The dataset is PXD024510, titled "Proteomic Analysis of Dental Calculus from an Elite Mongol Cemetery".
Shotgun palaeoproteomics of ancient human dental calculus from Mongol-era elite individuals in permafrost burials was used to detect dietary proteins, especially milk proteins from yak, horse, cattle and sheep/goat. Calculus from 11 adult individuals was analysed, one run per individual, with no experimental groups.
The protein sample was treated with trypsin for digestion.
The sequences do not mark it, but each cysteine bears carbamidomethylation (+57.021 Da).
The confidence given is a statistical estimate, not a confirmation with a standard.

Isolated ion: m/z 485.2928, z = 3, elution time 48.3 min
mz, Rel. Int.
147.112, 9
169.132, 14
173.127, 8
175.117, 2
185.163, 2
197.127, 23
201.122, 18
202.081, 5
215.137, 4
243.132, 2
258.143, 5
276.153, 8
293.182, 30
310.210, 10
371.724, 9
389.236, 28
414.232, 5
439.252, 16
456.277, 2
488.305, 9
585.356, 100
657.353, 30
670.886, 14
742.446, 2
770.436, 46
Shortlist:
  ISNVKDIVPVLEK (0.99)
Calculated monoisotopic mass: 1452.8552 Da
Precursor mass error: +1.0 ppm
Matched intensity: 97%
Bonds covered: 10 of 12
Explained peaks:
* 147.112 = y1
* 169.132 = int(VP-CO)
* 173.127 = a2
* 197.127 = int(VP)
* 201.122 = b2
* 202.081 = int(SN)
* 215.137 = int(LE-CO)
* 243.132 = int(LE)
* 258.143 = y2-H2O
* 276.153 = y2
* 293.182 = y5++
* 310.210 = int(IVP)
* 389.236 = y3
* 414.232 = b4
* 439.252 = int(PVLE)
* 456.277 = int(VKDI)
* 488.305 = y4
* 585.356 = y5
* 657.353 = b6
* 670.886 = y12++
* 742.446 = a7
* 770.436 = b7